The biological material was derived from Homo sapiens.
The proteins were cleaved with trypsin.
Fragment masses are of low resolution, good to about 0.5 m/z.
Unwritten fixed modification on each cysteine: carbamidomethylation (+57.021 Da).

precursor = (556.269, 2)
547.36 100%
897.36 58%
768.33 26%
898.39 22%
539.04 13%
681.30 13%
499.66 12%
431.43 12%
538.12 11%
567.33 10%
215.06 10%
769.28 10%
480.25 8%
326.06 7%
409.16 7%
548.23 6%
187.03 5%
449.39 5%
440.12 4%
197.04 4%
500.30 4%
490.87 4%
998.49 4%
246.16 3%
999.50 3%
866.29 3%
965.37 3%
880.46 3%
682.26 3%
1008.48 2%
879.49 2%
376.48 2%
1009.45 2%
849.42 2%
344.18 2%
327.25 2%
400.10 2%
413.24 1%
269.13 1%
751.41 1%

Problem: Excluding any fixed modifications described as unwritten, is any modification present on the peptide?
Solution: Yes. What should be reported: dioxidation on M8.

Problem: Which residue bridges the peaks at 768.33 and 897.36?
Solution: The spacing comes out at 129.03. That corresponds to glutamate (E), residue mass 129.04.

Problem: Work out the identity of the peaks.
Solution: 246.16 -> y2, 409.16 -> y3, 480.25 -> y4, 567.33 -> y5, 681.30 -> y6, 768.33 -> y7, 897.36 -> y8, 449.39 -> y8^2, 998.49 -> y9, 499.66 -> y9^2, 215.06 -> b2, 344.18 -> b3, 866.29 -> b8, 965.37 -> b9, 879.49 -> y8-H2O, 880.46 -> y8-NH3, 490.87 -> y9-H2O^2, 197.04 -> b2-H2O, 326.06 -> b3-H2O, 413.24 -> b4-H2O, 187.03 -> a2, 547.36 -> p-H2O^2, 682.26 -> y6 isotope, 769.28 -> y7 isotope, 898.39 -> y8 isotope, 999.50 -> y9 isotope

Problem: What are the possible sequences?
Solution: LTESNSAM(diox)VK
Assignment confidence: probable
Other possibilities: nothing close

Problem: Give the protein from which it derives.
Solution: Nuclear receptor corepressor 2 (NCOR2, Q9Y618), residues 2272 to 2281.

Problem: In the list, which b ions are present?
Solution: b2, b3, b8 and b9.